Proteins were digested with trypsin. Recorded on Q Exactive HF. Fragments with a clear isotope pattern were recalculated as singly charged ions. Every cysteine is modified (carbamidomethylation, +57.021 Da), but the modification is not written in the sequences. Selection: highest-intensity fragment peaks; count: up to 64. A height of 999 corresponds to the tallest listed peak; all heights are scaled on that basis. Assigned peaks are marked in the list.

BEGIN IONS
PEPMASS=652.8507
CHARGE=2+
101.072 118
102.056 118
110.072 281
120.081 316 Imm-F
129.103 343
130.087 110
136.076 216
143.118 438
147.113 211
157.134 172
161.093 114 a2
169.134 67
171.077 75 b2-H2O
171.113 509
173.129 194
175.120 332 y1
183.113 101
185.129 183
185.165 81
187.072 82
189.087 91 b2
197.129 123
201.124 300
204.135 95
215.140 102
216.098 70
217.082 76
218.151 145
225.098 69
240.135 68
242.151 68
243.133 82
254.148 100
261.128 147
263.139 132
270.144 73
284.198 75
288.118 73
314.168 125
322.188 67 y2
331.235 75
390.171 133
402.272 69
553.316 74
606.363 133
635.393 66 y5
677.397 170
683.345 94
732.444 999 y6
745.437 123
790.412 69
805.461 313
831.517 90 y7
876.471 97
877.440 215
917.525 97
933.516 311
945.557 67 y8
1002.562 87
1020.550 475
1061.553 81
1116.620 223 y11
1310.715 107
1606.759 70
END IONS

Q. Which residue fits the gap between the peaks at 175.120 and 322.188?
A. Difference 147.068, in line with phenylalanine (F) (residue mass 147.068).

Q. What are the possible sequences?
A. TSGGGNVPTLVFR
Probability correct: 99%
Close rivals: none close

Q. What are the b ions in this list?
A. b2.

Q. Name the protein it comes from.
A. Glutathione-binding protein GsiB (gsiB, A0ABY3Z012), residues 71 to 83.

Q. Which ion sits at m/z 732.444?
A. The annotation at m/z 732.444 is y6, which stands for the last 6 residues (PTLVFR), charge 1+.

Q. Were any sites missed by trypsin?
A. Count: 0.